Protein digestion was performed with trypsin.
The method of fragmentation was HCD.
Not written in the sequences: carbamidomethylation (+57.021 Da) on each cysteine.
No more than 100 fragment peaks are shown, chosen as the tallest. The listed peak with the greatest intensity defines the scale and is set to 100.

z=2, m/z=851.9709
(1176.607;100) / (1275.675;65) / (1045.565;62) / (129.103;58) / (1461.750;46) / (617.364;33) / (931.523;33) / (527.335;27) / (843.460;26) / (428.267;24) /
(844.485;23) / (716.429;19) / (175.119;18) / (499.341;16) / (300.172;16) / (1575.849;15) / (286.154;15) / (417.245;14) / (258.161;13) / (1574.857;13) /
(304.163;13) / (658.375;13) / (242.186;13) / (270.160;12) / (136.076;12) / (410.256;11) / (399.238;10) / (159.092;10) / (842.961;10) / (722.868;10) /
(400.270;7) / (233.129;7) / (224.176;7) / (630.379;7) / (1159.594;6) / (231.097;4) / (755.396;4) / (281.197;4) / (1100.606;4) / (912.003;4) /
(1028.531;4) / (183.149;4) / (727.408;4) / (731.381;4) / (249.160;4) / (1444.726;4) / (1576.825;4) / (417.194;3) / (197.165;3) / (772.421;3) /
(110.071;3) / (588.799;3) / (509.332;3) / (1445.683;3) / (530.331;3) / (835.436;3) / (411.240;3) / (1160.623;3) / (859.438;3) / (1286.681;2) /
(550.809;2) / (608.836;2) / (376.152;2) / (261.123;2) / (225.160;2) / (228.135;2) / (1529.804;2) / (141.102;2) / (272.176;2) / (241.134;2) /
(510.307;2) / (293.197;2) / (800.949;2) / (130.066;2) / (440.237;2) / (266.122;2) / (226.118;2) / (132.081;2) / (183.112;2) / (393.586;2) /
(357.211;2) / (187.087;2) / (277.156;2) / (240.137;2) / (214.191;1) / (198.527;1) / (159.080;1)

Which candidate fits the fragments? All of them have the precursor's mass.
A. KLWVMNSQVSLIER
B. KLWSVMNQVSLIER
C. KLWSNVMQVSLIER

Answer: A
Match counts for b and y ions: 22 for A, 15 for B and 15 for C.

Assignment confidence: 0.99
Identified fragments: 175.119 is y1+ +R, 304.163 is y2+ +E, 417.245 is y3+ +I, 530.331 is y4+ +L, 617.364 is y5+ +S, 716.429 is y6+ +V, 844.485 is y7+ +Q, 931.523 is y8+ +S, 1045.565 is y9+ +N, 1176.607 is y10+ +M, 588.799 is y10++, 1275.675 is y11+ +V, 1461.750 is y12+ +W, 731.381 is y12++, 1574.857 is y13+ +L, 242.186 is b2+ +KL, 428.267 is b3+ +W, 527.335 is b4+ +V, 658.375 is b5+ +M, 772.421 is b6+ +N, 859.438 is b7+ +S, 1286.681 is b11+, 286.154 is y2-H2O+, 399.238 is y3-H2O+, 1028.531 is y9-NH3+, 1159.594 is y10-NH3+, 1444.726 is y12-NH3+, 722.868 is y12-NH3++, 224.176 is b2-H2O+, 225.160 is b2-NH3+, 410.256 is b3-H2O+, 411.240 is b3-NH3+, 509.332 is b4-H2O+, 510.307 is b4-NH3+, 755.396 is b6-NH3+, 214.191 is a2+, 400.270 is a3+, 499.341 is a4+, 630.379 is a5+, 842.961 is precursor-H2O++, 843.460 is precursor-NH3++, 228.135 is internal QV, 272.176 is internal LW-CO, 300.172 is internal LW, 417.194 is internal WVM, 159.092 is immonium W, 1575.849 is y13+ 13C